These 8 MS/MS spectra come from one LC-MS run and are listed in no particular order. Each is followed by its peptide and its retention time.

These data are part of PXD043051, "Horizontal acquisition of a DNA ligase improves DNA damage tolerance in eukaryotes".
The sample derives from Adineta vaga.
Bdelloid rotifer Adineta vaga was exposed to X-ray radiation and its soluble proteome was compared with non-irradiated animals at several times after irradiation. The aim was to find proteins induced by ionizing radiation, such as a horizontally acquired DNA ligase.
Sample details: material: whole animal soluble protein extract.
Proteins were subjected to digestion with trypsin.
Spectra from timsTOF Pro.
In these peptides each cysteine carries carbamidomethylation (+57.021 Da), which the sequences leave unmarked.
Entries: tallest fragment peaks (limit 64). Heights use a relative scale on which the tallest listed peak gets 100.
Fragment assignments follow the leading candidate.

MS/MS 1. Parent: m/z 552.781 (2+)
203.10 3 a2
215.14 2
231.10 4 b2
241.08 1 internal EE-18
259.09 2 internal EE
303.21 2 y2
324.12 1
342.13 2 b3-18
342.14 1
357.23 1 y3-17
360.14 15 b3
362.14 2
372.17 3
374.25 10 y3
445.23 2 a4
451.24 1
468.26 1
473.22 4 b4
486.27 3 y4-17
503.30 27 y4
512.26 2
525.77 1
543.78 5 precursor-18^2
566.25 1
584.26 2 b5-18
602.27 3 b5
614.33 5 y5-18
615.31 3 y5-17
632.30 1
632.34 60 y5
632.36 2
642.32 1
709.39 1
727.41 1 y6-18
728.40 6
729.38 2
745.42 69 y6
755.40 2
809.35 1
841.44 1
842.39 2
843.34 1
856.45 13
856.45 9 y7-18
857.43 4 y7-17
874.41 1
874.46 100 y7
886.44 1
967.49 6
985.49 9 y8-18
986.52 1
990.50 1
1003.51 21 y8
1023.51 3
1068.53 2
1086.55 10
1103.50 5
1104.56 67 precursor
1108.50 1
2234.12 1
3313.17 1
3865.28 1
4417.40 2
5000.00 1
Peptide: TEELEEAKR
Match probability: 99%
tR = 4.9 min

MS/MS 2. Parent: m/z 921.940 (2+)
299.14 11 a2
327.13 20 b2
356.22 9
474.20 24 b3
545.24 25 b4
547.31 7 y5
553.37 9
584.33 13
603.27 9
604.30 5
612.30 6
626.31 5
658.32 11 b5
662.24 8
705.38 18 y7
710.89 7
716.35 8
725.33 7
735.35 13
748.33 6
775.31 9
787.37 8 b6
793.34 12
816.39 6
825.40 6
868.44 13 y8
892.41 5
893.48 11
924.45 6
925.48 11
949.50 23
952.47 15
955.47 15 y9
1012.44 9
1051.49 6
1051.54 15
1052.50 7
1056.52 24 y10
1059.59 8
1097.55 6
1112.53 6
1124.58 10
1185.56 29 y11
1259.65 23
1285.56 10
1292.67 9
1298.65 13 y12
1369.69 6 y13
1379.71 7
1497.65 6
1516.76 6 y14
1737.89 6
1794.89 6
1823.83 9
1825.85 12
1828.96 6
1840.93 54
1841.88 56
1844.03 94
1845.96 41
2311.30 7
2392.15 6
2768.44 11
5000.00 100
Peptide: YYFAIETSYGTTADLK
Match probability: 99%
tR = 79.0 min

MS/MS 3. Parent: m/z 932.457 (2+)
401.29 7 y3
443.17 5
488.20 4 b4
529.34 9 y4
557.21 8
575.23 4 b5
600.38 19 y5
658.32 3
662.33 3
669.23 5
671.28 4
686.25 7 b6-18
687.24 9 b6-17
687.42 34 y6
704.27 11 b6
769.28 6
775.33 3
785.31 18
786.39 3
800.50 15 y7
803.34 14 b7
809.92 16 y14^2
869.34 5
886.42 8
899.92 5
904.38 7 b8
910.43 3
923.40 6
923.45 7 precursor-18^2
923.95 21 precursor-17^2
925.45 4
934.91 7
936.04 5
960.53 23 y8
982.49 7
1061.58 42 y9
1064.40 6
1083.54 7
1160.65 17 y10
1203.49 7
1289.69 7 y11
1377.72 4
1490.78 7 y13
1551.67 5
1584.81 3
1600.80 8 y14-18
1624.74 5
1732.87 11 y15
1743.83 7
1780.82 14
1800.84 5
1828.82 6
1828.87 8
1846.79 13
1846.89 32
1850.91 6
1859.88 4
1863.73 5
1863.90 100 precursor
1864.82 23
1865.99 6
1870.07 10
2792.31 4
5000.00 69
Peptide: MNQNSEVTCLSAQILR
Match probability: 99%
tR = 60.6 min

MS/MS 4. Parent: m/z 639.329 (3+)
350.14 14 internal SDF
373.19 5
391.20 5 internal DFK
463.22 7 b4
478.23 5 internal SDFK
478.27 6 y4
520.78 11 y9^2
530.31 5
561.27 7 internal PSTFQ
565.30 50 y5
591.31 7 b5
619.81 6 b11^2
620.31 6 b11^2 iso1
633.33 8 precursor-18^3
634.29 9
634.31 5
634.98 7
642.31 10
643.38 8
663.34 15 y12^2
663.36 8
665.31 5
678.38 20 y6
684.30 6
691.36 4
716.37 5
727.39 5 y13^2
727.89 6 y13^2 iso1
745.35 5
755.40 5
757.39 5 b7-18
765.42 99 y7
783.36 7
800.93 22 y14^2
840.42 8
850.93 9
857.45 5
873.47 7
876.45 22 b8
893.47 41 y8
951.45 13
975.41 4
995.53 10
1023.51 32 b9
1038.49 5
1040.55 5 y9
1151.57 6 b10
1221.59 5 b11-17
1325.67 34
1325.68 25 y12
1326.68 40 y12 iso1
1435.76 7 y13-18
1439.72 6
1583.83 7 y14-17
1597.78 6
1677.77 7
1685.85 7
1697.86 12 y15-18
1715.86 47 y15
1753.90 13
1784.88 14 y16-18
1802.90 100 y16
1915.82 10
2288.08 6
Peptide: LSDFKPSTFQSLSSMLK
Match probability: 90%
tR = 71.6 min

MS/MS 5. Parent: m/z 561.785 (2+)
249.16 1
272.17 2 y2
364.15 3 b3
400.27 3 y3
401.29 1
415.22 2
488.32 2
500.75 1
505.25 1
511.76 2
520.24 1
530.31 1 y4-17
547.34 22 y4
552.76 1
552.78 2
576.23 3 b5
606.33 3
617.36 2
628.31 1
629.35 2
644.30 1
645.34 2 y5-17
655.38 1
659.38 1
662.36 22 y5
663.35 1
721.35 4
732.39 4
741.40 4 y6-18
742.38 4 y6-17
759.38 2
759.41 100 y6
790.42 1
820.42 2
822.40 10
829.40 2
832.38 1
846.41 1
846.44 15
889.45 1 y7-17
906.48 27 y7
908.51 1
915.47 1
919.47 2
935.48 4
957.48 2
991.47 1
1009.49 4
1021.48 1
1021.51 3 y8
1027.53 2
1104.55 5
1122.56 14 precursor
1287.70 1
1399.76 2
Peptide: TDFPDFKPR
Match probability: 99%
tR = 36.8 min

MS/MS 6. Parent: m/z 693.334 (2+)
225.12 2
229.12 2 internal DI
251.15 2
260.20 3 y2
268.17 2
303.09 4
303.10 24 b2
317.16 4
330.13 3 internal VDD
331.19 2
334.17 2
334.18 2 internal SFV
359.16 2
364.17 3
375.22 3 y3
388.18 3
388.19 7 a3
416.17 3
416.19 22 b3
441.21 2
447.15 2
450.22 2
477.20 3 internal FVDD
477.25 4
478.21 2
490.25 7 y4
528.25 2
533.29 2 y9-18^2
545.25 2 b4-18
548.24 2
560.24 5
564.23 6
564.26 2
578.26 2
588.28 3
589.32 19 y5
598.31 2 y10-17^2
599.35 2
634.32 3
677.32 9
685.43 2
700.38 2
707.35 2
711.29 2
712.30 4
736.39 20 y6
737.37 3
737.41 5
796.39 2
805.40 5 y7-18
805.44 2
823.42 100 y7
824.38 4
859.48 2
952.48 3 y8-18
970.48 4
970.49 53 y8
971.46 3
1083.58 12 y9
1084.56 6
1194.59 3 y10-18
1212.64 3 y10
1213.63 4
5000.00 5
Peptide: [Acetyl]-MELFSFVDDIK
Match probability: 99%
tR = 100.9 min

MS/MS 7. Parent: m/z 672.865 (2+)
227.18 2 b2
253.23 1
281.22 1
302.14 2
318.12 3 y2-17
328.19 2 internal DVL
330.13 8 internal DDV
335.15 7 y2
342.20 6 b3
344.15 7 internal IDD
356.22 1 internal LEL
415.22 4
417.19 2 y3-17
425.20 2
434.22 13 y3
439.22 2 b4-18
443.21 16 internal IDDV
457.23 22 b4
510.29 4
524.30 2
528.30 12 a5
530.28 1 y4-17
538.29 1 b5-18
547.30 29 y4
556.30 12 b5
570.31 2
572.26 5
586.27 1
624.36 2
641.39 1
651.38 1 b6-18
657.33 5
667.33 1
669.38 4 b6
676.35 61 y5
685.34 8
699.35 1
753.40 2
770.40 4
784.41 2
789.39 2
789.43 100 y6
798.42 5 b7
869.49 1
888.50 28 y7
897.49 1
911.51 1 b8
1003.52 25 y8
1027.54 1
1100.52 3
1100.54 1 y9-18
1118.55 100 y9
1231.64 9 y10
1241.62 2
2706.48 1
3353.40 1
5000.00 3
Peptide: LIDDVLELVCR
Match probability: 99%
tR = 83.3 min

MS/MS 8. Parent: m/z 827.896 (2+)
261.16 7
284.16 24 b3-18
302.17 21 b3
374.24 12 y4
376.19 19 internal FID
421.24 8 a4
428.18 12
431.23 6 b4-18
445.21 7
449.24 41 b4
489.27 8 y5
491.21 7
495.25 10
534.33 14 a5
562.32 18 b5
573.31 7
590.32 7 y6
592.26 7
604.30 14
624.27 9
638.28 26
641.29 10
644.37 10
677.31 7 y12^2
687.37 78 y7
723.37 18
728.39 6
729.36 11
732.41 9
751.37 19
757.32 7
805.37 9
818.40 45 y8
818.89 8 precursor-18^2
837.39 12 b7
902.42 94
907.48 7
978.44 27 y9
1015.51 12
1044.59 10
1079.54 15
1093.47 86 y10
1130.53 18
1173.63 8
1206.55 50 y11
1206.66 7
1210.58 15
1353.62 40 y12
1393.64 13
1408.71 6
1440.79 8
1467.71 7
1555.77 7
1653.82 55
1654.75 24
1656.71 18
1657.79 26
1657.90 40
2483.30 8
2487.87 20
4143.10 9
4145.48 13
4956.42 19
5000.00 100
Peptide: STLFIDCMPTDGIGK
Match probability: 99%
tR = 70.7 min